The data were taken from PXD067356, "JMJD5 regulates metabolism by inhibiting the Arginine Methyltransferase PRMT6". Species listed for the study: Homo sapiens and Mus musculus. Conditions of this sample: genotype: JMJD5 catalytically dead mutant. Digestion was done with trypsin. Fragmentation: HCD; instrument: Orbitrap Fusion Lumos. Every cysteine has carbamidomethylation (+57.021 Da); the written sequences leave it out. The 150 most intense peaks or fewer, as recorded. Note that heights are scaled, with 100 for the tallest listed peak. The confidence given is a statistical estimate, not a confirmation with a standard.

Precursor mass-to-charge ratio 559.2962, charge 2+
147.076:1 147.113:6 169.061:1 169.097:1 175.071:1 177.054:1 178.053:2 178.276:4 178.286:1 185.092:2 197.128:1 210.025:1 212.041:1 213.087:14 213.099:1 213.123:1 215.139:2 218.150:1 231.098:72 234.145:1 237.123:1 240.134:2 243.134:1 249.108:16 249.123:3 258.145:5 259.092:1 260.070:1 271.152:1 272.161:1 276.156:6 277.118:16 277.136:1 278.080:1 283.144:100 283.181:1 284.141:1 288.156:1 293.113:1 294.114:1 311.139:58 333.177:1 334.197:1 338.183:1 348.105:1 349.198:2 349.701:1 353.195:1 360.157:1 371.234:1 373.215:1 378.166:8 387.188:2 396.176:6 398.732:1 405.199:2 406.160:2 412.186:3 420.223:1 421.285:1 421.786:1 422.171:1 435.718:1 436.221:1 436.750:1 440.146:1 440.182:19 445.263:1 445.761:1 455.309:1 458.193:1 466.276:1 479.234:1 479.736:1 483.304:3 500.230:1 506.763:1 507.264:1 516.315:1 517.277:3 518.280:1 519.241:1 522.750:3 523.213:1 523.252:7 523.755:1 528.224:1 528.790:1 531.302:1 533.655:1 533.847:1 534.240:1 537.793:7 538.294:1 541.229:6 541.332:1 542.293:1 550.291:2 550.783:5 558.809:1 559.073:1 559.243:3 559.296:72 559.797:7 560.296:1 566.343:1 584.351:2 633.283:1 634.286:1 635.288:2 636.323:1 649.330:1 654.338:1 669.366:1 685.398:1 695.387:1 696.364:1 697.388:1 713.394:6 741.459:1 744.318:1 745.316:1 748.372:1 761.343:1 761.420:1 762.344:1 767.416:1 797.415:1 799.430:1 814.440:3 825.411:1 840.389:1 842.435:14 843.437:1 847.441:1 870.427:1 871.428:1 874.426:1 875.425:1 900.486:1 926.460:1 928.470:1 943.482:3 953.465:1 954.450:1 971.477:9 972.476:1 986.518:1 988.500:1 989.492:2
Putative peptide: (carb)-ARVITEEEK (confidence 0.80)
Fragment assignments:
147.11 y1+
258.15 y2-H2O+
271.15 b2+
276.16 y2+
353.20 b3-NH3+
387.19 y3-H2O+
405.20 y3+
455.31 a4+
466.28 b4-NH3+
483.30 b4+
534.24 y4+
550.29 precursor-H2O++
550.78 precursor-NH3++
559.30 precursor++
559.80 precursor++ 13C
560.30 precursor++ 13C2
566.34 b5-H2O+
584.35 b5+
635.29 y5+
685.40 a6+
695.39 b6-H2O+
696.36 b6-NH3+
713.39 b6+
748.37 y6+
814.44 a7+
825.41 b7-NH3+
842.44 b7+
843.44 b7+ 13C
847.44 y7+
943.48 a8+
953.47 b8-H2O+
954.45 b8-NH3+
971.48 b8+
972.48 b8+ 13C
986.52 y8-NH3+